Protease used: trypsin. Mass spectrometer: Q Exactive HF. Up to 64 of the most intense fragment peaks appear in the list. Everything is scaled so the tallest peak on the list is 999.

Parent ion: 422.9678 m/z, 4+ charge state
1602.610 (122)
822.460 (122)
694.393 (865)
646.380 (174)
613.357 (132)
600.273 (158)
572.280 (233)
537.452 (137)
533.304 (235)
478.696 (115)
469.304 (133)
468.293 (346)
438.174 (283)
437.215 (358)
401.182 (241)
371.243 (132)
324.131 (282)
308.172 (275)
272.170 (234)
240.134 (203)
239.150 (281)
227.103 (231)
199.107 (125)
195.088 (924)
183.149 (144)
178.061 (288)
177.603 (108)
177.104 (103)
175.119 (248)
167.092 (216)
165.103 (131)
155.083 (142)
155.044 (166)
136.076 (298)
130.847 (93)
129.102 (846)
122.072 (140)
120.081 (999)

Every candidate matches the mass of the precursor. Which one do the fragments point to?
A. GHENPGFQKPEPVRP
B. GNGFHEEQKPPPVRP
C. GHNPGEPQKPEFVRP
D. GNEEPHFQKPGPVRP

Pick A, GHENPGFQKPEPVRP.

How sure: 0.99
Ions assigned: 120.081 [imm. F], 155.083 [internal-PG], 167.092 [a2], 195.088 [b2], 199.107 [internal-PE-CO], 227.103 [internal-PE], 272.170 [y2], 324.131 [b3], 371.243 [y3], 438.174 [b4], 468.293 [y4], 694.393 [y6]